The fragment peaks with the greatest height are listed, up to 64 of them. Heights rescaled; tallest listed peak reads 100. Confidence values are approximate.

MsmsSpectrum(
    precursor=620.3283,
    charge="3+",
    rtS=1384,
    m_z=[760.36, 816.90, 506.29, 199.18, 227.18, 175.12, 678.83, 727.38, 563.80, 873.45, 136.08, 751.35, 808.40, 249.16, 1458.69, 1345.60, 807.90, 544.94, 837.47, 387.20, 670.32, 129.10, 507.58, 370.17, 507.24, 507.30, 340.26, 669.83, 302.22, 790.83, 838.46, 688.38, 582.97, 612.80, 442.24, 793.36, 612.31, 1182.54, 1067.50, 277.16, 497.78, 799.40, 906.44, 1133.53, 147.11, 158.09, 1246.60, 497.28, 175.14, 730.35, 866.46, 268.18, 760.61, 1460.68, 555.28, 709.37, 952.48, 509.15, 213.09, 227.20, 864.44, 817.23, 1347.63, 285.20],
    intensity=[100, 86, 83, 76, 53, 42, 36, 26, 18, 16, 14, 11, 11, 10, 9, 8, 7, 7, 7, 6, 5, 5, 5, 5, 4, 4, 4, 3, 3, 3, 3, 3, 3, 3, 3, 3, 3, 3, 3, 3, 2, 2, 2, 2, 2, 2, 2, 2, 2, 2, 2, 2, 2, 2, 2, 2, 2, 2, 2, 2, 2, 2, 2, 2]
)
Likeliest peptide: LLIYDN(deam)DKRPSGVPDR 98%
Mods: deamidation on N6
Calculated mass: 1857.9585 Da
Precursor mass error: +2.5 ppm
Intensity explained: 86%
Backbone bonds with an ion: 10 of 15
Stretches of unproven order: D5-N6, P10-V13, P14-D15
Fragment matches:
136.08: Y immonium
158.09: y1-NH3+
175.12: y1+
199.18: a2+
213.09: internal PD
227.18: b2+
249.16: internal IY-CO
277.16: internal IY
285.20: internal KR
340.26: b3+
370.17: y3-NH3+
387.20: y3+
442.24: y8++
497.28: y9-H2O++
497.78: y9-NH3++
506.29: y9++
509.15: internal YDN(deam)D
544.94: y14+++
563.80: y10++
612.31: y6-H2O+
612.80: y11-NH3++
669.83: y12-H2O++
670.32: y12-NH3++
678.83: y12++
727.38: y7+
751.35: y13-H2O++
760.36: y13++
807.90: y14-H2O++
808.40: y14-NH3++
816.90: y14++
864.44: y15-H2O++
873.45: y15++

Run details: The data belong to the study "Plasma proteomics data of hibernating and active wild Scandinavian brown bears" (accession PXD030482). Sample from Ursus arctos arctos. Conditions of this sample: material: blood plasma (EDTA); extract: 50K MWCO filter permeate. The enzyme used for digestion was trypsin. The instrument in this experiment was Q Exactive HF; ions were fragmented by HCD.